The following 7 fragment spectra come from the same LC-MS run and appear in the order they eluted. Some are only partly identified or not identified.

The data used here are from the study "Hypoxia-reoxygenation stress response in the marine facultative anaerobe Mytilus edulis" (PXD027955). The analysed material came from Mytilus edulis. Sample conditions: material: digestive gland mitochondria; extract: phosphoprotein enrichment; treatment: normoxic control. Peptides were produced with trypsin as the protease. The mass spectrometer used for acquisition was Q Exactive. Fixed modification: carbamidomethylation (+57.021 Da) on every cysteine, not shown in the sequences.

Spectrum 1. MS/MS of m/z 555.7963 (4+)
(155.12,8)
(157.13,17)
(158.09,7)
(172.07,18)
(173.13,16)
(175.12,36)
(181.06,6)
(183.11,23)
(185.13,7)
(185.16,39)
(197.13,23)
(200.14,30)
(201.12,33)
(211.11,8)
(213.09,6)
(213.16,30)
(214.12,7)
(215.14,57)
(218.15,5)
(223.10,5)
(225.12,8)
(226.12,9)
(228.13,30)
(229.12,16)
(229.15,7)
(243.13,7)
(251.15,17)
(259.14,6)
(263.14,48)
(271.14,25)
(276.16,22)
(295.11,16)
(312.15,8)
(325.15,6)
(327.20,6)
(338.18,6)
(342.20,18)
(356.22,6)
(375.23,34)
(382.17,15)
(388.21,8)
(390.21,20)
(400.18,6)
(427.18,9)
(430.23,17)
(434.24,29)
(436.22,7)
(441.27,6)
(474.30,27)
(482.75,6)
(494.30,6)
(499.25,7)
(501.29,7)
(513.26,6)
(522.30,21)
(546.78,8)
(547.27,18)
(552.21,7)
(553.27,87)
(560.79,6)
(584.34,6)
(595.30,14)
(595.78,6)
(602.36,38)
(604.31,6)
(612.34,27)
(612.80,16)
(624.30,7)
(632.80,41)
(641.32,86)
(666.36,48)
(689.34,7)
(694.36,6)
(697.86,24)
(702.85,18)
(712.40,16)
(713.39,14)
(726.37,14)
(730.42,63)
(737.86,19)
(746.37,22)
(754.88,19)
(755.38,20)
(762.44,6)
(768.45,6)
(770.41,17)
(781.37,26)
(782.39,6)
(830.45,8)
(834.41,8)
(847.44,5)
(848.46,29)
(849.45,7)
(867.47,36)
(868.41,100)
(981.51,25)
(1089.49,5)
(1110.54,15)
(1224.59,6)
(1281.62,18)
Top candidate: IVEVNGVNIGNENHQQVVTR isolated at M+1 (prob. 0.98)
Mods: none | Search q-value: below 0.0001 | Measured neutral mass: 2219.156 Da (M+1 peak) | Order not shown by the fragments: I1-V2, N5-G6
Fragment annotation: 158.09 -> y1-NH3; 172.07 -> internal NG; 173.13 -> internal VT-CO; 175.12 -> y1; 183.11 -> internal VT-H2O; 185.16 -> a2; 200.14 -> internal NI-CO; 201.12 -> internal VT; 211.11 -> internal VE-H2O; 213.16 -> b2; 214.12 -> internal VN; 228.13 -> internal NI; 229.12 -> internal VE; 259.14 -> y2-NH3; 271.14 -> internal VNG; 276.16 -> y2; 327.20 -> internal VNI; 342.20 -> b3; 375.23 -> y3; 400.18 -> internal EVNG; 434.24 -> y7++; 441.27 -> b4; 474.30 -> y4; 482.75 -> y8-NH3++; 546.78 -> y9-H2O++; 547.27 -> y9-NH3++; 584.34 -> y5-H2O; 595.30 -> b6-NH3; 602.36 -> y5; 612.34 -> b6; 612.80 -> y10++; 632.80 -> y11-NH3++; 641.32 -> y11++; 689.34 -> y12-NH3++; 697.86 -> y12++; 712.40 -> y6-H2O; 713.39 -> y6-NH3; 730.42 -> y6; 746.37 -> y13-NH3++; 754.88 -> y13++; 755.38 -> y13++ iso1; 867.47 -> y7; 981.51 -> y8; 1110.54 -> y9; 1224.59 -> y10; 1281.62 -> y11

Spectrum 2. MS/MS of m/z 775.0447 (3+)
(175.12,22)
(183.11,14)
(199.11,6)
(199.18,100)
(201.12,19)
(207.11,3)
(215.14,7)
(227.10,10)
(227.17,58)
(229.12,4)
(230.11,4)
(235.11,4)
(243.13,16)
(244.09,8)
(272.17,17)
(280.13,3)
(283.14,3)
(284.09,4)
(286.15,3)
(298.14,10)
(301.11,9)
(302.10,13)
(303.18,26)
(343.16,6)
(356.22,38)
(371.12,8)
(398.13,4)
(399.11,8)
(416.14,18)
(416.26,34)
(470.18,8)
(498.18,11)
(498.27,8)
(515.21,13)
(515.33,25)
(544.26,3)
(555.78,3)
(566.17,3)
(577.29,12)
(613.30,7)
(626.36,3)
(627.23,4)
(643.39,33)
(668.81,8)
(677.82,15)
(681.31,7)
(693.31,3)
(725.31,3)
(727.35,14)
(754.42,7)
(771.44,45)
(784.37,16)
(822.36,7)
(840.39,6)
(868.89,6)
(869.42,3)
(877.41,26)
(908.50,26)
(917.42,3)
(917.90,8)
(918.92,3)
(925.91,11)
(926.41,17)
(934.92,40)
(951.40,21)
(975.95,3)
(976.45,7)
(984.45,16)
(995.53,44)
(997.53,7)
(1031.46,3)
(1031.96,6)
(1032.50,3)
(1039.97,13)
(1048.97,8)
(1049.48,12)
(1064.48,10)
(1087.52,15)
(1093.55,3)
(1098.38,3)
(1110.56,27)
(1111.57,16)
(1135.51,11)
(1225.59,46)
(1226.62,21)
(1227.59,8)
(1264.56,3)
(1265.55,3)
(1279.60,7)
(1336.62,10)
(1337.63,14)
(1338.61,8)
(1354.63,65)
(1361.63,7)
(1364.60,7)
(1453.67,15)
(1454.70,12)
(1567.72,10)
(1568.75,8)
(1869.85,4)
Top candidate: IIEVN[+0.9840]GENVEDDSHQQVIQR (prob. 0.99)
Mods: deamidation on N5 | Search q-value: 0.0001 | Species: Mytilus edulis | Measured neutral mass: 2322.112 Da | Order not shown by the fragments: G6-E7
Fragment annotation: 175.12 -> y1; 199.18 -> a2; 201.12 -> internal EV-CO; 215.14 -> internal IE-CO; 227.17 -> b2; 229.12 -> internal EV; 243.13 -> internal IE; 244.09 -> internal EN; 284.09 -> internal N[+0.9840]GE-H2O; 286.15 -> y2-NH3; 301.11 -> internal GEN; 302.10 -> internal N[+0.9840]GE; 303.18 -> y2; 343.16 -> internal ENV; 356.22 -> b3; 416.14 -> internal N[+0.9840]GEN; 416.26 -> y3; 498.27 -> y8++; 515.33 -> y4; 555.78 -> y9++; 613.30 -> y10++; 626.36 -> y5-NH3; 643.39 -> y5; 668.81 -> y11-H2O++; 677.82 -> y11++; 727.35 -> y12++; 754.42 -> y6-NH3; 771.44 -> y6; 784.37 -> y13++; 840.39 -> y14-NH3++; 868.89 -> y15-NH3++; 877.41 -> y15++; 908.50 -> y7; 925.91 -> y16-H2O++; 926.41 -> y16-NH3++; 934.92 -> y16++; 984.45 -> y17++; 995.53 -> y8; 1039.97 -> y18-H2O++; 1048.97 -> y18++; 1110.56 -> y9; 1225.59 -> y10; 1336.62 -> y11-H2O; 1337.63 -> y11-H2O iso1; 1354.63 -> y11

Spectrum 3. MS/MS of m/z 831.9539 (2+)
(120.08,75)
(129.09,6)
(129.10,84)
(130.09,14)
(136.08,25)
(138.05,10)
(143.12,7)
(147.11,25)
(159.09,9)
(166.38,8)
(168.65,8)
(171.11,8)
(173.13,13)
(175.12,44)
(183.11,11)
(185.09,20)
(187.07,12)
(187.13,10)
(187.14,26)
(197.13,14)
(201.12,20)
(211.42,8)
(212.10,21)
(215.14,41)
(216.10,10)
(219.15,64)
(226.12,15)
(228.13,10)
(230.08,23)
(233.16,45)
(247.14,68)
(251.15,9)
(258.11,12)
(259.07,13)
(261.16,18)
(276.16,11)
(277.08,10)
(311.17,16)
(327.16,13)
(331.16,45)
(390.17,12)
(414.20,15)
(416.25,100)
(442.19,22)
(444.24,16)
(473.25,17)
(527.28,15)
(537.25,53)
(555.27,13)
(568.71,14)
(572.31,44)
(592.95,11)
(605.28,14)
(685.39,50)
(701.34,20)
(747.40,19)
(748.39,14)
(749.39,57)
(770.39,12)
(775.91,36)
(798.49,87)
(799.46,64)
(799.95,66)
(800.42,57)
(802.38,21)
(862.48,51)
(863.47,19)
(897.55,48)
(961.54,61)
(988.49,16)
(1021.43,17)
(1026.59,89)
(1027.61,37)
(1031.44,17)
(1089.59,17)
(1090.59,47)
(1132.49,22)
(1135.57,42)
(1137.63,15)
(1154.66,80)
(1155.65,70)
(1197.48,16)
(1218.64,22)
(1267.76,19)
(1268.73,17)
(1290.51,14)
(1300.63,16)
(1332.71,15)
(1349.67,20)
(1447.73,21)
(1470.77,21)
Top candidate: KSDIQEVILVGGM[+15.9949]TR isolated at M+1 (prob. 0.99)
Mods: oxidation on M13 | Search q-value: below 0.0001 | Species: Mytilus edulis | Measured neutral mass: 1661.893 Da (M+1 peak) | Order not shown by the fragments: K1-D3, G11-M13
Fragment annotation: 175.12 -> y1; 276.16 -> y2; 331.16 -> b3; 416.25 -> a4; 444.24 -> b4; 473.25 -> y5-CH4SO; 537.25 -> y5; 555.27 -> b5-NH3; 572.31 -> b5; 685.39 -> y7-CH4SO; 701.34 -> b6; 749.39 -> y7; 800.42 -> b7; 862.48 -> y8; 897.55 -> y9-CH4SO; 961.54 -> y9; 1026.59 -> b9; 1090.59 -> y10; 1218.64 -> y11; 1470.77 -> b14-NH3

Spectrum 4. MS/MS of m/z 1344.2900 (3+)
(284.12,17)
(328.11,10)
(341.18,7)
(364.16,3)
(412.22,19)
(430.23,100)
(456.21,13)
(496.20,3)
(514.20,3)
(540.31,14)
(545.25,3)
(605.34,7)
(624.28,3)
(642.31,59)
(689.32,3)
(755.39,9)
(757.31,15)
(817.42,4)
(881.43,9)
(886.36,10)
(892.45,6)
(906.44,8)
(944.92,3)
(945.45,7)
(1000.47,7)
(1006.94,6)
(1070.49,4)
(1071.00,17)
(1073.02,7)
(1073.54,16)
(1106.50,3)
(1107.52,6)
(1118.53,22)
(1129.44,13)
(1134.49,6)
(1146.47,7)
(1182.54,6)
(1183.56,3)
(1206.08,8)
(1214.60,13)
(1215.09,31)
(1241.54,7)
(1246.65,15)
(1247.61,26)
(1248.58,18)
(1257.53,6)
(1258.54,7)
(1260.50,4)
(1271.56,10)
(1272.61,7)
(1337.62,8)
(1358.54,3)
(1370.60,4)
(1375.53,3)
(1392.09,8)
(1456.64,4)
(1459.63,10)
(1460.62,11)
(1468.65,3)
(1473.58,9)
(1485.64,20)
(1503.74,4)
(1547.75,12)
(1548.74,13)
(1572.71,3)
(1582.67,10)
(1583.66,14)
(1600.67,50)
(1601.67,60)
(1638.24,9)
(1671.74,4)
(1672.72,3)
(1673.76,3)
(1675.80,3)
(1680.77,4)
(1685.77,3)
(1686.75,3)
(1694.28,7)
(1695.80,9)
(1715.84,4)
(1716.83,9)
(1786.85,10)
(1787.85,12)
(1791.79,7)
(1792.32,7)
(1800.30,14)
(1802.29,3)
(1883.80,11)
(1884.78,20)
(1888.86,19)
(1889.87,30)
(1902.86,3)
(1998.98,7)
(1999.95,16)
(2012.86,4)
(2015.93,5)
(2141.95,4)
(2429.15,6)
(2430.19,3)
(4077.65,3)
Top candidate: KPDDWDENEKIDDPADKKPEDWDKPEHIPDPDAK isolated at M+3 (prob. 0.99)
Mods: none | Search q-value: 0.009 | Measured neutral mass: 4029.848 Da (M+3 peak) | Order not shown by the fragments: K1-D3, W5-D6, N8-E9, P14-D16, W22-D23, P25-E26, P31-K34
Fragment annotation: 284.12 -> internal DPA; 328.11 -> internal PDD; 341.18 -> b3; 364.16 -> internal PEH; 412.22 -> y4-H2O; 430.23 -> y4; 456.21 -> b4; 496.20 -> internal PDPDA; 540.31 -> internal PADKK; 545.25 -> y5; 624.28 -> b5-H2O; 642.31 -> y6; 689.32 -> internal PEHIPD; 755.39 -> y7; 757.31 -> b6; 886.36 -> b7; 892.45 -> y8; 1000.47 -> y17-NH3++; 1070.49 -> b18++; 1073.02 -> y18++; 1118.53 -> y10; 1129.44 -> b9; 1183.56 -> b20++; 1206.08 -> y21-NH3++; 1214.60 -> y21++; 1246.65 -> y11; 1257.53 -> b10; 1258.54 -> b10 iso1; 1337.62 -> precursor-NH3+++; 1370.60 -> b11; 1485.64 -> b12; 1547.75 -> y13; 1548.74 -> y13 iso1; 1582.67 -> b13-H2O; 1583.66 -> b13-NH3; 1600.67 -> b13; 1601.67 -> b13 iso1; 1786.85 -> y30++; 1791.79 -> y15; 1883.80 -> b16; 1888.86 -> y16; 1889.87 -> y16 iso1; 1998.98 -> y17-H2O; 1999.95 -> y17-NH3

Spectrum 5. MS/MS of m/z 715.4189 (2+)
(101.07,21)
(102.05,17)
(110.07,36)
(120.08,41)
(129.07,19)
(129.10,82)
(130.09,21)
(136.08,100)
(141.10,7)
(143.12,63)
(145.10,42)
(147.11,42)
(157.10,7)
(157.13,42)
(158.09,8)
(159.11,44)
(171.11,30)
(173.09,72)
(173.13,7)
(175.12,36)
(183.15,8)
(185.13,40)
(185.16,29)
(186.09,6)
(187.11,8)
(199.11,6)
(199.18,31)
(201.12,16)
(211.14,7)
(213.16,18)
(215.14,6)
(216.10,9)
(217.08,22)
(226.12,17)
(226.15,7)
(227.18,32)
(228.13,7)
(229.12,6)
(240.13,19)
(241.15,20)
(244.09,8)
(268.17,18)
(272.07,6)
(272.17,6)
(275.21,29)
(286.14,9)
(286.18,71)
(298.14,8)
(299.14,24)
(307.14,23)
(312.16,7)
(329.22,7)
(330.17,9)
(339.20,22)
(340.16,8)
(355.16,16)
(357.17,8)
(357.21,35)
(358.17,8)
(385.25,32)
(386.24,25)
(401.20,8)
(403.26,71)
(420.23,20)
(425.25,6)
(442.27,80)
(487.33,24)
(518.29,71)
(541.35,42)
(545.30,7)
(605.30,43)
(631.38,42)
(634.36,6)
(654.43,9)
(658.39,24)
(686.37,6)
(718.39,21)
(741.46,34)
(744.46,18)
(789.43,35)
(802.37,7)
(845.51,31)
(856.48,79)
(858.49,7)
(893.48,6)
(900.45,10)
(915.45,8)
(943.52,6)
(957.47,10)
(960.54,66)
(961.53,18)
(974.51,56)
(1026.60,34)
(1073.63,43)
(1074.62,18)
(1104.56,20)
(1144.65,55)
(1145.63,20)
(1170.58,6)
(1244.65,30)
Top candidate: TAIAIDTIIN[+0.9840]QKK (prob. 0.99)
Mods: deamidation on N10 | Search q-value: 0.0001 | Measured neutral mass: 1428.823 Da | Order not shown by the fragments: T1-A2
Fragment annotation: 101.07 -> Q immonium; 129.10 -> y1-H2O; 130.09 -> y1-NH3; 145.10 -> a2; 147.11 -> y1; 173.09 -> b2; 268.17 -> b3-H2O; 275.21 -> y2; 286.18 -> b3; 329.22 -> a4; 330.17 -> internal IDT; 339.20 -> b4-H2O; 357.17 -> internal IN[+0.9840]Q; 357.21 -> b4; 385.25 -> y3-H2O; 386.24 -> y3-NH3; 401.20 -> internal AIDT; 403.26 -> y3; 518.29 -> y4; 631.38 -> y5; 686.37 -> b7; 744.46 -> y6; 845.51 -> y7; 943.52 -> y8-NH3; 960.54 -> y8; 1073.63 -> y9; 1144.65 -> y10

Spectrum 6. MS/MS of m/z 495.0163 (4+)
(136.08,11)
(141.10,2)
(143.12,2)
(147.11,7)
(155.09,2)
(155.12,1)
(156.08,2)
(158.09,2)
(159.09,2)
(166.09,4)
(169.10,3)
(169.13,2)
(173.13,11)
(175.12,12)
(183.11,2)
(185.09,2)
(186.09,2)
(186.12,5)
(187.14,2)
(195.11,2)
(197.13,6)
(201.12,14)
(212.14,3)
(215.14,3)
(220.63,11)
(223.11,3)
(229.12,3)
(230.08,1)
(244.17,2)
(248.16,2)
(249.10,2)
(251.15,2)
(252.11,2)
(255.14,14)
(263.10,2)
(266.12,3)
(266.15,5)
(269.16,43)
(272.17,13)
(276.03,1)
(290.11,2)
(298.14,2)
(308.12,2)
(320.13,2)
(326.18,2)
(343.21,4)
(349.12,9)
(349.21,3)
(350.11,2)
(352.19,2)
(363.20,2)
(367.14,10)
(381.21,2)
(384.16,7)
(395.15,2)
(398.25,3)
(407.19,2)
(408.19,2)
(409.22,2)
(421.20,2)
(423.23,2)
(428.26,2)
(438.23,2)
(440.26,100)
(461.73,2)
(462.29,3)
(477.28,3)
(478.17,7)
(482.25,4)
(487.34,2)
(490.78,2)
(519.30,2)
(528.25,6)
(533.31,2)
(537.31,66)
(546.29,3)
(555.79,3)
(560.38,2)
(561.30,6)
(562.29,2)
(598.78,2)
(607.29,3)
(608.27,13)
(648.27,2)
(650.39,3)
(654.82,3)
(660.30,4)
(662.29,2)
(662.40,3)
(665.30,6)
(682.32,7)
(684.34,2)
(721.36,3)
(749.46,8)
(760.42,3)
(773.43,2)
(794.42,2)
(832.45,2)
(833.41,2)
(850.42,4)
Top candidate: DNHQLGKFDLTGIPPAPR isolated at M+1 (prob. 0.99)
Mods: none | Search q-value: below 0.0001 | Species: Mytilus edulis | Measured neutral mass: 1976.036 Da (M+1 peak) | Order not shown by the fragments: D1-N2, Q4-L5, K7-D9, L10-G12
Fragment annotation: 141.10 -> internal PA-CO; 158.09 -> y1-NH3; 169.10 -> internal PA; 175.12 -> y1; 186.12 -> internal GK; 187.14 -> internal LT-CO; 195.11 -> internal PP; 197.13 -> internal LT-H2O; 201.12 -> internal DL-CO; 215.14 -> internal LT; 220.63 -> y4++; 229.12 -> internal DL; 230.08 -> b2; 252.11 -> internal NH; 255.14 -> y2-NH3; 263.10 -> internal FD; 266.12 -> internal HQ; 266.15 -> internal PPA; 269.16 -> y5++; 272.17 -> y2; 326.18 -> y3-NH3; 343.21 -> y3; 349.12 -> b3-H2O; 350.11 -> b3-NH3; 363.20 -> internal PPAP; 367.14 -> b3; 423.23 -> y4-NH3; 440.26 -> y4; 461.73 -> b8-H2O++; 478.17 -> b4-NH3; 528.25 -> b9++; 537.31 -> y5; 608.27 -> b5; 648.27 -> b6-NH3; 650.39 -> y6; 654.82 -> b12-H2O++; 665.30 -> b6

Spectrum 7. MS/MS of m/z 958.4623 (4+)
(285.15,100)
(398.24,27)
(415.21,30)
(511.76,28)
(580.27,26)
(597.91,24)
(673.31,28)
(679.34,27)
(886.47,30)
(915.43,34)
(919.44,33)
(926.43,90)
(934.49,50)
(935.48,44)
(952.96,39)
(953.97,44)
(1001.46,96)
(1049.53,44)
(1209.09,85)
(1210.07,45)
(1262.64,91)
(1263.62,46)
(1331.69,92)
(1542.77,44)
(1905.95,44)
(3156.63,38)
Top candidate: ANVIQQNM[+15.9949]GQGGGAAGGGGGGGLPQHTQQAISELQEHMK isolated at M+1 (prob. 0.60) or something unlisted (prob. 0.40)
Measured neutral mass: 3829.820 Da (M+1 peak)
Fragment annotation: 285.15 -> b3; 398.24 -> b4; 415.21 -> y3; 915.43 -> b8; 952.96 -> y16++; 1001.46 -> y8; 1209.09 -> y24++; 1542.77 -> y13